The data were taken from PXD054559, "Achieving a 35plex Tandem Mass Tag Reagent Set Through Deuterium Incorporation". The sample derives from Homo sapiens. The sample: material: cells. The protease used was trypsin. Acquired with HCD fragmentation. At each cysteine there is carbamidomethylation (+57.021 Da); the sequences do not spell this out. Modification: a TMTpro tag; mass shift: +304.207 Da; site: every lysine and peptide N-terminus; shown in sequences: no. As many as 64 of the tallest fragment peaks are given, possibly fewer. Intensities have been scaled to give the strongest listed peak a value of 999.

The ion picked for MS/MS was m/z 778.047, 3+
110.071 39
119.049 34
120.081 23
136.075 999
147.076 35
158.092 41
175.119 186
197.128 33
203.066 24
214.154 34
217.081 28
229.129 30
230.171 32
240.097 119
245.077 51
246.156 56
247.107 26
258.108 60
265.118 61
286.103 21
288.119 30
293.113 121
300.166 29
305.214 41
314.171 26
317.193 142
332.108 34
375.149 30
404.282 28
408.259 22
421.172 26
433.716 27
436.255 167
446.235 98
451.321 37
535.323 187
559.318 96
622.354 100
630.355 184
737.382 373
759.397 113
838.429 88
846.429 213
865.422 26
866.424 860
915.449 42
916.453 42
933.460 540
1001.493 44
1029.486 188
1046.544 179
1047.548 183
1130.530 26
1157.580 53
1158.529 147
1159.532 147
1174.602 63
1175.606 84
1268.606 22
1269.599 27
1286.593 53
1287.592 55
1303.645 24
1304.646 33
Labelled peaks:
* 175.119 = y1 +R
* 246.156 = y2 +A
* 317.193 = y3 +A
* 446.235 = y4 +E
* 559.318 = y5 +L
* 630.355 = y6 +A
* 759.397 = y7 +E
* 846.429 = y8 +S
* 933.460 = y9 +S
* 1046.544 = y10 +L
* 1174.602 = y11 +Q
* 1303.645 = y12 +E
* 436.255 = b1 +M
* 535.323 = b2 +V
* 622.354 = b3 +S
* 737.382 = b4 +D
* 866.424 = b5 +E
* 1029.486 = b6 +Y
* 1158.529 = b7 +E
* 1286.593 = b8 +Q
* 158.092 = y1-NH3
* 229.129 = y2-NH3
* 300.166 = y3-NH3
* 915.449 = y9-H2O
* 1157.580 = y11-NH3
* 408.259 = a1
* 838.429 = a5
* 1001.493 = a6
* 1130.530 = a7
* 203.066 = internal SD
* 217.081 = internal SE
* 240.097 = internal EQ-H2O
* 245.077 = internal DE
* 258.108 = internal EQ
* 265.118 = internal EY-CO
* 288.119 = internal SEA
* 293.113 = internal EY
* 314.171 = internal EAL
* 332.108 = internal SDE
* 375.149 = internal SSEA
* 421.172 = internal YEQ
* 136.075 = imm(Y)
* 305.214 = cleaved tag
* 916.453 = y9-H2O iso1
* 1047.548 = y10 iso1
* 1159.532 = b7 iso1
* 1175.606 = y11 iso1
* 1287.592 = b8 iso1
* 1304.646 = y12 iso1
Best candidate: MVSDEYEQLSSEALEAAR
Match confidence: 99%
Elemental formula: C92[13C]7H159N23[15N]2O37S
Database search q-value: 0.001
Order taken from the database: none